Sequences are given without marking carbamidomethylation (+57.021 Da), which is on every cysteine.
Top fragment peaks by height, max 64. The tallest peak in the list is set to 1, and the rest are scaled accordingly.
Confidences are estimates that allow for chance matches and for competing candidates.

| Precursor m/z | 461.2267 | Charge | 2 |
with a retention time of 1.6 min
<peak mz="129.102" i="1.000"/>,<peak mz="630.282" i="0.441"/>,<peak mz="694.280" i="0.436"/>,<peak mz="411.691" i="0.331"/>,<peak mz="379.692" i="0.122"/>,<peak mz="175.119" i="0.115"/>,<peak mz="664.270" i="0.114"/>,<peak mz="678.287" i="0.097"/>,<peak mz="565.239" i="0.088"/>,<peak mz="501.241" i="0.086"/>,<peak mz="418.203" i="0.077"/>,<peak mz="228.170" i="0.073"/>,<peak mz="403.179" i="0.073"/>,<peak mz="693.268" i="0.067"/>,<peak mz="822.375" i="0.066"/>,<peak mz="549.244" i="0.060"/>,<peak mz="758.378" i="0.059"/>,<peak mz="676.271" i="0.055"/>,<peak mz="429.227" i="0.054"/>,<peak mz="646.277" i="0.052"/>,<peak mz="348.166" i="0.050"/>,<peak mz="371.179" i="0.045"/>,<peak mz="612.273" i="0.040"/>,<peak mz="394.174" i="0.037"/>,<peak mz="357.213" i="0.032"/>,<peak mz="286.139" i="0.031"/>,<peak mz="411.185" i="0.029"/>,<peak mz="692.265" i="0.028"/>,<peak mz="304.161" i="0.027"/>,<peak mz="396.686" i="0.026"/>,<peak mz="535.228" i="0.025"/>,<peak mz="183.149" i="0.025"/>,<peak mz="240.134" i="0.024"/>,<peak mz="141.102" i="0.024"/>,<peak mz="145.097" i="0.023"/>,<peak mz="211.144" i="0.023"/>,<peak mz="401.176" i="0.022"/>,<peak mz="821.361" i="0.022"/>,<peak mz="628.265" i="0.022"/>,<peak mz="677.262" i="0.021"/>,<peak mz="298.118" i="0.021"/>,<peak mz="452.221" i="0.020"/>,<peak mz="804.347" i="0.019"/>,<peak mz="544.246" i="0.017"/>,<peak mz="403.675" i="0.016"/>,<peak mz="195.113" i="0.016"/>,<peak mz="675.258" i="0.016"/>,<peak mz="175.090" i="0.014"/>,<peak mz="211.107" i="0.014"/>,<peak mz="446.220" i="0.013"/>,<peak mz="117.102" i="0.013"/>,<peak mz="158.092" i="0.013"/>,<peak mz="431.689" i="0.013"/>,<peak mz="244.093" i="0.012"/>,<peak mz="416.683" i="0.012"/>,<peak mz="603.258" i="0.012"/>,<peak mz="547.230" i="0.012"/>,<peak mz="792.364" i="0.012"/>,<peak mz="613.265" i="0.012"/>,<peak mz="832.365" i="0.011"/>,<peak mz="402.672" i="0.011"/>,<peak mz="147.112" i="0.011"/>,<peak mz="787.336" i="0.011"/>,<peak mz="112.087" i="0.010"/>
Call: VKEM[+15.9949]NER (0.99)
Modifications: oxidation on M4
Molecular formula: C36H64N12O14S
Precursor error: +0.3 ppm
Matched intensity: 51%
Measured neutral mass: 920.439 Da
Order not fixed by the main ion series: none
Labelled peaks:
<peak mz="129.102" i="1.000"/> = none,<peak mz="630.282" i="0.441"/> = y5-CH4SO,<peak mz="694.280" i="0.436"/> = y5,<peak mz="411.691" i="0.331"/> = y6^2,<peak mz="379.692" i="0.122"/> = y6-CH4SO^2,<peak mz="175.119" i="0.115"/> = y1,<peak mz="664.270" i="0.114"/> = none,<peak mz="678.287" i="0.097"/> = none,<peak mz="565.239" i="0.088"/> = y4,<peak mz="501.241" i="0.086"/> = y4-CH4SO,<peak mz="418.203" i="0.077"/> = y3,<peak mz="228.170" i="0.073"/> = b2,<peak mz="403.179" i="0.073"/> = y6-NH3^2,<peak mz="693.268" i="0.067"/> = none,<peak mz="822.375" i="0.066"/> = y6,<peak mz="549.244" i="0.060"/> = none,<peak mz="758.378" i="0.059"/> = y6-CH4SO,<peak mz="676.271" i="0.055"/> = y5-H2O,<peak mz="429.227" i="0.054"/> = prec-CH4SO^2,<peak mz="646.277" i="0.052"/> = none,<peak mz="348.166" i="0.050"/> = none,<peak mz="371.179" i="0.045"/> = none,<peak mz="612.273" i="0.040"/> = none,<peak mz="394.174" i="0.037"/> = none,<peak mz="357.213" i="0.032"/> = b3,<peak mz="286.139" i="0.031"/> = none,<peak mz="411.185" i="0.029"/> = none,<peak mz="692.265" i="0.028"/> = none,<peak mz="304.161" i="0.027"/> = y2,<peak mz="396.686" i="0.026"/> = none,<peak mz="535.228" i="0.025"/> = none,<peak mz="183.149" i="0.025"/> = none,<peak mz="240.134" i="0.024"/> = none,<peak mz="141.102" i="0.024"/> = none,<peak mz="145.097" i="0.023"/> = none,<peak mz="211.144" i="0.023"/> = b2-NH3,<peak mz="401.176" i="0.022"/> = y3-NH3,<peak mz="821.361" i="0.022"/> = none,<peak mz="628.265" i="0.022"/> = none,<peak mz="677.262" i="0.021"/> = none,<peak mz="298.118" i="0.021"/> = none,<peak mz="452.221" i="0.020"/> = prec-H2O^2,<peak mz="804.347" i="0.019"/> = none,<peak mz="544.246" i="0.017"/> = none,<peak mz="403.675" i="0.016"/> = none,<peak mz="195.113" i="0.016"/> = none,<peak mz="675.258" i="0.016"/> = none,<peak mz="175.090" i="0.014"/> = none,<peak mz="211.107" i="0.014"/> = none,<peak mz="446.220" i="0.013"/> = none,<peak mz="117.102" i="0.013"/> = none,<peak mz="158.092" i="0.013"/> = y1-NH3,<peak mz="431.689" i="0.013"/> = none,<peak mz="244.093" i="0.012"/> = none,<peak mz="416.683" i="0.012"/> = none,<peak mz="603.258" i="0.012"/> = none,<peak mz="547.230" i="0.012"/> = y4-H2O,<peak mz="792.364" i="0.012"/> = none,<peak mz="613.265" i="0.012"/> = none,<peak mz="832.365" i="0.011"/> = none,<peak mz="402.672" i="0.011"/> = none,<peak mz="147.112" i="0.011"/> = none,<peak mz="787.336" i="0.011"/> = none,<peak mz="112.087" i="0.010"/> = R-NH3 immonium

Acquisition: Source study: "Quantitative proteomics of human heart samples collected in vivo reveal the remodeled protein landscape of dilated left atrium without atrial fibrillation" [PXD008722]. Material from Homo sapiens was analysed. Proteins were digested with trypsin. Instrument = Q Exactive; fragmentation = HCD.